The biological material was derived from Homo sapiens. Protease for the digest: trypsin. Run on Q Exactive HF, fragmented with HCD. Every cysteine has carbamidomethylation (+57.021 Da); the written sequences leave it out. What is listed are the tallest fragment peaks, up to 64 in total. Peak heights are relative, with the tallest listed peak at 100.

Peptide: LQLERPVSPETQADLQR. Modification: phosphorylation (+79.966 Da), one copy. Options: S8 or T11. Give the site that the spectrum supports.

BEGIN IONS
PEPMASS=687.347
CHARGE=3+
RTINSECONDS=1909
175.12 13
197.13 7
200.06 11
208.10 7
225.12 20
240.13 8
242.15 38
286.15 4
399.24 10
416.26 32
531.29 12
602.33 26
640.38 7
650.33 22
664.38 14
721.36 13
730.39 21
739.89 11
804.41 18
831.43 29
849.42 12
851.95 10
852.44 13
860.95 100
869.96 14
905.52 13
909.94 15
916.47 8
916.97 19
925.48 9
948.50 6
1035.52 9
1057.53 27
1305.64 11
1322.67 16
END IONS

The observation of y7 at 831.43 and y9 at 1057.53 is consistent with S8 and inconsistent with T11. The site of modification is S8; the peptide is LQLERPVS(+79.97)PETQADLQR.

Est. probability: 0.99
Peak assignments: 175.12 = y1; 416.26 = y3; 531.29 = y4; 602.33 = y5; 730.39 = y6; 831.43 = y7; 1057.53 = y9; 909.94 = y15²⁺; 242.15 = b2; 640.38 = b5; 286.15 = y2-NH3; 399.24 = y3-NH3; 1322.67 = y12-H3PO4; 739.89 = y13-H3PO4²⁺; 804.41 = y14-H3PO4²⁺; 860.95 = y15-H3PO4²⁺; 225.12 = b2-NH3; 905.52 = b8-H3PO4; 197.13 = internal-PV